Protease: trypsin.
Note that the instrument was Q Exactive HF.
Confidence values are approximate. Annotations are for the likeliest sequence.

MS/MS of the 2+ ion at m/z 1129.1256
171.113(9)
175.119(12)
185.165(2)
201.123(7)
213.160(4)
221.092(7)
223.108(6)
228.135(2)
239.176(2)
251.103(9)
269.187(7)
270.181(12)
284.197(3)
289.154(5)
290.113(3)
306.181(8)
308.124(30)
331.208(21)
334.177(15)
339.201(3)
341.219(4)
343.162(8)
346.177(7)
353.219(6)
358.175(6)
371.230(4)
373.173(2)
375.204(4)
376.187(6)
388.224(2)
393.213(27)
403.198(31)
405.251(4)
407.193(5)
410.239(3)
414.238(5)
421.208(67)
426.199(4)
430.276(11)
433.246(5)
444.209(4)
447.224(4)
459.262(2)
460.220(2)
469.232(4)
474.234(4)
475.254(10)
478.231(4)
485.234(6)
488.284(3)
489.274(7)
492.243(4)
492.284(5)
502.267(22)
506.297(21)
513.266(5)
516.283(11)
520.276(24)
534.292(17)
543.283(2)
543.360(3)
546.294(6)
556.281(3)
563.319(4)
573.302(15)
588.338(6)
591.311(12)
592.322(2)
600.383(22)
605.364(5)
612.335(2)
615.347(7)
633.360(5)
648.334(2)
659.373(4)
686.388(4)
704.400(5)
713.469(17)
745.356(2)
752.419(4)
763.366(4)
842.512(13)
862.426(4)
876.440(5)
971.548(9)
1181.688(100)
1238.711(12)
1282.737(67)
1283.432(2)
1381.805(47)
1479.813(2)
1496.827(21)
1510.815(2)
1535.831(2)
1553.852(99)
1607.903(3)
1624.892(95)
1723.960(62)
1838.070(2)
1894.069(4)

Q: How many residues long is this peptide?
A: Residue count: 22.

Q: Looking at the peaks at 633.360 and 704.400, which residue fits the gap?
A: The two peaks differ by 71.040; this matches alanine (A), residue mass 71.037.

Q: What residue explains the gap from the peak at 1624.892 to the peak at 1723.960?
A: The gap is 99.068, which matches valine (V), residue mass 99.068.

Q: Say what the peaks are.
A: y1 +R = 175.119, y3 +GV = 331.208, y4 +V = 430.276, y5 +L = 543.360, y6 +G = 600.383, y7 +I = 713.469, y8 +E = 842.512, y9 +E = 971.548, y11 +PI = 1181.688, y12 +T = 1282.737, y13 +V = 1381.805, y14 +D = 1496.827, y15 +G = 1553.852, y16 +A = 1624.892, y17 +V = 1723.960, y19 +GI = 1894.069, b2 +VT = 201.123, b4 +YG = 421.208, b5 +I = 534.292, b6 +V = 633.360, b7 +A = 704.400, b9 +GD = 876.440, y14-NH3 = 1479.813, y15-H2O = 1535.831, b3-H2O = 346.177, b4-H2O = 403.198, b5-H2O = 516.283, b6-H2O = 615.347, b7-H2O = 686.388, a4 = 393.213, a5 = 506.297, a6 = 605.364, int. GI = 171.113, int. IV-CO = 185.165, int. IV = 213.160, int. YG = 221.092, int. VAG = 228.135, int. GIV = 270.181, int. IVA = 284.197, int. YGI = 334.177, int. GIVA = 341.219, int. VAGD = 343.162, int. GDVT = 373.173, int. YGIV = 433.246, int. PIEE = 469.232

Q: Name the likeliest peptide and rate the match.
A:
  VTYGIVAGDVTPIEEIGLVGVR, probability 99%

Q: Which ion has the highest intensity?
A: Peak at m/z 1181.688, assigned y11: the last 11 residues (PIEEIGLVGVR), charge 1+.

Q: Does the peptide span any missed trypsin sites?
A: None.